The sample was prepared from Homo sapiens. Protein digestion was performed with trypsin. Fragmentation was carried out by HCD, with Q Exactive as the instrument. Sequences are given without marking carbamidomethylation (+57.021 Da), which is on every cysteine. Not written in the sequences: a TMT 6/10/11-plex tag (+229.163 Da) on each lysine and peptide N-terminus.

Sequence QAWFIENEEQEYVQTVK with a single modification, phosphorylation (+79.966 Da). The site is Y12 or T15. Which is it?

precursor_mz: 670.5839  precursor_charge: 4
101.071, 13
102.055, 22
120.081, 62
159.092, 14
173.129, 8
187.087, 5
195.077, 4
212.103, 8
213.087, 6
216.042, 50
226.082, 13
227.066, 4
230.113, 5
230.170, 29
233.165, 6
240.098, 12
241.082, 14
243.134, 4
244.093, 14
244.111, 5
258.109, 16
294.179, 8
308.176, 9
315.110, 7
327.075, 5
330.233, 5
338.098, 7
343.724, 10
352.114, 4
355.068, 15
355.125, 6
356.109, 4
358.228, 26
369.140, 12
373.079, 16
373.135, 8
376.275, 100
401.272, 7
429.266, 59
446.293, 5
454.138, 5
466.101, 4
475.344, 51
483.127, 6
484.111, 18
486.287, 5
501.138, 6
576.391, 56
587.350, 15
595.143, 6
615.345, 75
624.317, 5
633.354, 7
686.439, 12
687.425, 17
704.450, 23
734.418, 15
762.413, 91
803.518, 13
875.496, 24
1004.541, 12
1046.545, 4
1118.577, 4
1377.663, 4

Site: Y12. Peptide: QAWFIENEEQEY[Phospho]VQTVK. Ion evidence (y3 at 576.391, y4 at 704.450 and y5 at 803.518) fits Y12, not T15.

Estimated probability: 0.99
Fragment ions: 376.275 -> y1; 475.344 -> y2; 576.391 -> y3; 704.450 -> y4; 803.518 -> y5; 1046.545 -> y6; 358.228 -> b1; 429.266 -> b2; 615.345 -> b3; 762.413 -> b4; 875.496 -> b5; 1004.541 -> b6; 1118.577 -> b7; 686.439 -> y4-H2O; 687.425 -> y4-NH3; 343.724 -> y4-H2O++; 330.233 -> a1; 401.272 -> a2; 587.350 -> a3; 734.418 -> a4; 212.103 -> internal-QT-H2O; 226.082 -> internal-EN-H2O; 230.113 -> internal-QT; 240.098 -> internal-EQ-H2O; 243.134 -> internal-IE; 244.093 -> internal-EN; 258.109 -> internal-EQ; 355.068 -> internal-EY[Phospho]-H2O; 355.125 -> internal-ENE-H2O; 373.079 -> internal-EY[Phospho]; 373.135 -> internal-ENE; 483.127 -> internal-QEY[Phospho]-H2O; 501.138 -> internal-QEY[Phospho]; 101.071 -> imm Q; 102.055 -> imm E; 120.081 -> imm F; 159.092 -> imm W; 216.042 -> imm Y(ph); 230.170 -> tag ion